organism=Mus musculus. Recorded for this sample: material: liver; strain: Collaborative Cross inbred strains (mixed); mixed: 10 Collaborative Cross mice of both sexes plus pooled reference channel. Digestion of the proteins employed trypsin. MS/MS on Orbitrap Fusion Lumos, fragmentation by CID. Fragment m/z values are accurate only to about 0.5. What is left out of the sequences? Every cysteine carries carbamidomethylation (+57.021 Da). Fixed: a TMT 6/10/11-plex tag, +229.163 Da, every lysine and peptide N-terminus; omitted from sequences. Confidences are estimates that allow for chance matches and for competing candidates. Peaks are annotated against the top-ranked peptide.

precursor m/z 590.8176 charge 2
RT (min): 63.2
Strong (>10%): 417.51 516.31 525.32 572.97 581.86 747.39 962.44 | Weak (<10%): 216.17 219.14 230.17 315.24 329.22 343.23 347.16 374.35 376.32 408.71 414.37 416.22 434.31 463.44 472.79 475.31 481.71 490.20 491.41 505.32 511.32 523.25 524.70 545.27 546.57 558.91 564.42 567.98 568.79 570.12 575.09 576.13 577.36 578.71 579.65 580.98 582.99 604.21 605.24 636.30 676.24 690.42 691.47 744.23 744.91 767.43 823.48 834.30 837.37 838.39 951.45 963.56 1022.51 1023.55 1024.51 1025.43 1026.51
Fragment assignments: y2+ at 219.14 | y3+ at 347.16 | y4+ at 434.31 | y5+ at 505.32 | y6+ at 636.30 | y7+ at 767.43 | b2+ at 414.37 | b3+ at 545.27 | b4+ at 676.24 | b5+ at 747.39 | b6+ at 834.30 | b7+ at 962.44 | y3-H2O+ at 329.22 | prec-H2O++ at 581.86 | b7+ 13C at 963.56
Interpretation: AIMMASQSL [very high]
Explained intensity: 40% | Bond coverage: 6 of 8 | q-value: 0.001 | Source protein: Acetyl-CoA acetyltransferase, mitochondrial (Acat1, Q8QZT1) | Protein positions: 129-137 | Order not fixed by the main ion series: A1-I2, S8-L9